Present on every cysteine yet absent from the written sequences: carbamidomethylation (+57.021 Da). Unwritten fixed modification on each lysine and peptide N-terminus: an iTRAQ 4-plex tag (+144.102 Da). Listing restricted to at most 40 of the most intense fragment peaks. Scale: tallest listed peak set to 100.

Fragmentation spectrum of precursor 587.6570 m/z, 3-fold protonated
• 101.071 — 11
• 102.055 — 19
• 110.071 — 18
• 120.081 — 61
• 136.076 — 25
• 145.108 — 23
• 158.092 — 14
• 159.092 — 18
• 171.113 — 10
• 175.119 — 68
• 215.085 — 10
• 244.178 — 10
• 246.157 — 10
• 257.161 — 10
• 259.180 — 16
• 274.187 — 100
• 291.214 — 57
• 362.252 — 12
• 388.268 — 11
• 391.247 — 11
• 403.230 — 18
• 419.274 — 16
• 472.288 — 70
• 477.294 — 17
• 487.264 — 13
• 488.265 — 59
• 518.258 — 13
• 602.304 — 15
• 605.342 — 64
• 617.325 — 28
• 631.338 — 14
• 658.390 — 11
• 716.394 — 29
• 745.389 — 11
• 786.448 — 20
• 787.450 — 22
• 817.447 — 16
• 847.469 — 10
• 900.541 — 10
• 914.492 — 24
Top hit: VFVDLEPTVVDEVR - secure
PTMs: only the fixed ones
Calculated mass: 1759.9478 Da
Precursor mass error: +0.8 ppm
Intensity explained: 52%
Cleavages seen: 11 of 13
Protein: Tubulin alpha-3 chain (Tuba3a, P05214)
Protein positions: 66-79
Organism: Mus musculus
Neutral mass: 1759.949 Da
Peptide ends: one end was not made by the enzyme
Fragment ions:
274.19 → y2
175.12 → y1
605.34 → b4
120.08 → immonium F
716.39 → y6
617.33 → y5
914.49 → y8
145.11 → whole tag
102.06 → immonium E
403.23 → y3
817.45 → y7
158.09 → y1-NH3
518.26 → y4
391.25 → b2
847.47 → b6
257.16 → y2-NH3
244.18 → b1

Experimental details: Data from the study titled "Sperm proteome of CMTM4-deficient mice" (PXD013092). Sample species: Mus musculus. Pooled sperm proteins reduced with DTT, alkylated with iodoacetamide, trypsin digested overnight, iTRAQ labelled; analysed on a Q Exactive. Recorded for this sample: material: sperm; itraq mix: Cmtm4 knockout and wild type. Protein cleavage by trypsin. Run on Q Exactive.